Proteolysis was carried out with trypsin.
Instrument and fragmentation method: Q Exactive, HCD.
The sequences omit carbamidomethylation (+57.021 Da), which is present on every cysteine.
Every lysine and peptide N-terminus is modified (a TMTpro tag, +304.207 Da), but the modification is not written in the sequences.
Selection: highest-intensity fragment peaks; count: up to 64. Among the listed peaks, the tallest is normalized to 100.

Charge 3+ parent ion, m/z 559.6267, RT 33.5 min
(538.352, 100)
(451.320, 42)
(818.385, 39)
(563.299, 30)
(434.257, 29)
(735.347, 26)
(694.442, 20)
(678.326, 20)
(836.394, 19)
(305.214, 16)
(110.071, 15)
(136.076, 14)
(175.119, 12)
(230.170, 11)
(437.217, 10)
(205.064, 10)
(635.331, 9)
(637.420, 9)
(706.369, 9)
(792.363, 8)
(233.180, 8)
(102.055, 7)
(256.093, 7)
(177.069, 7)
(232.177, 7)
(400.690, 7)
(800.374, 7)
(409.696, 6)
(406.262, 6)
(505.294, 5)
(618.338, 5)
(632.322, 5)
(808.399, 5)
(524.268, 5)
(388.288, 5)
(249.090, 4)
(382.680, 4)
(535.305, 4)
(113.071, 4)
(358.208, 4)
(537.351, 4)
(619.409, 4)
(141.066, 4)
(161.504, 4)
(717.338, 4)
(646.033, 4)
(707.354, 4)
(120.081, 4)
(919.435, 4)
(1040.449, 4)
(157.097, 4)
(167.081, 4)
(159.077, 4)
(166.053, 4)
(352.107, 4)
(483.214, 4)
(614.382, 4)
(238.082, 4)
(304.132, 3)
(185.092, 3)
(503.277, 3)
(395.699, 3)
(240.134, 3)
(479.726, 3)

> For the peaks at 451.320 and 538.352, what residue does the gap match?
Here the gap is 87.032, a match for serine (S) with its residue mass of 87.032.

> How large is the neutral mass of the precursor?
It comes to 1675.858 Da, via (m/z − 1.00728) × 3.

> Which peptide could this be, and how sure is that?
EEN(+0.98)GTM(+15.99)GVSK
Probability correct: 99%

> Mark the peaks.
ion	m/z
y1 +K	451.32
y2 +S	538.35
y3 +V	637.42
y4 +G	694.44
b1 +E	434.26
b2 +E	563.30
b3 +N(+0.98)	678.33
b4 +G	735.35
b5 +T	836.39
b7 +M(+15.99)G	1040.45
y3-H2O	619.41
b4-H2O	717.34
b5-H2O	818.39
b6-CH4SO	919.44
a1	406.26
a2	535.31
a4	707.35
a5	808.40
internal GT-H2O	141.07
internal GV	157.10
internal GT	159.08
internal M(+15.99)G-CO	177.07
internal M(+15.99)G	205.06
internal TM(+15.99)	249.09
internal M(+15.99)GV	304.13
immonium E	102.06
intact tag	305.21

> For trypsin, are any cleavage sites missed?
Zero.

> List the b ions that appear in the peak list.
b1, b2, b3, b4, b5 and b7.

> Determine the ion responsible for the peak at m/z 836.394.
m/z 836.394 is b5: the first 5 residues (EENGT), charge 1+.